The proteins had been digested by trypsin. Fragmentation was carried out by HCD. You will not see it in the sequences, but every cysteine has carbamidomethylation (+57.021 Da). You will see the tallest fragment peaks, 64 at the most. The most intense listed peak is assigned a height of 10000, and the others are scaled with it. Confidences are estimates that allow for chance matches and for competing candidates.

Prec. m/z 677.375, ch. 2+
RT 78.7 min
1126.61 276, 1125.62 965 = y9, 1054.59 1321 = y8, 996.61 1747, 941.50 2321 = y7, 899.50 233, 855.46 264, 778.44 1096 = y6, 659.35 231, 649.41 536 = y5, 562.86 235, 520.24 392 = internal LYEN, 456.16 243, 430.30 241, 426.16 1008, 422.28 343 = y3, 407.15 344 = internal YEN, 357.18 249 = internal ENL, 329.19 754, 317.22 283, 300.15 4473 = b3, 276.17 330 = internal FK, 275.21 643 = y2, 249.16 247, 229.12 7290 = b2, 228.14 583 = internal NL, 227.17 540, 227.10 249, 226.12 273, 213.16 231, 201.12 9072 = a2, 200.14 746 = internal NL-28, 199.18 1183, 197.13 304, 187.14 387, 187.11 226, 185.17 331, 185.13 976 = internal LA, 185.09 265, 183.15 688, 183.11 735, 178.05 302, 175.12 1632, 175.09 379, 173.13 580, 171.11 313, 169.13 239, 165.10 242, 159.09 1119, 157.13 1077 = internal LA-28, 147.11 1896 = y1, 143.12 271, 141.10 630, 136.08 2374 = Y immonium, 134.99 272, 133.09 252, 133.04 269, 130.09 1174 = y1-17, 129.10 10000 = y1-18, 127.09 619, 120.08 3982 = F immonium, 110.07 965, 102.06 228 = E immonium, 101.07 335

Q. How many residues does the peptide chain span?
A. 11 amino acid residues.

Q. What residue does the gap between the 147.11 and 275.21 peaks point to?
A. Observed difference: 128.10. Matching residue: lysine (K). Residue mass: 128.09.

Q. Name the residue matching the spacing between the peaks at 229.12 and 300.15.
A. The step is 71.03; alanine (A) has residue mass 71.04 and matches it.

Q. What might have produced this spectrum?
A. DLALYENLFKK
Confidence: 99%
Alternative assignments: none in contention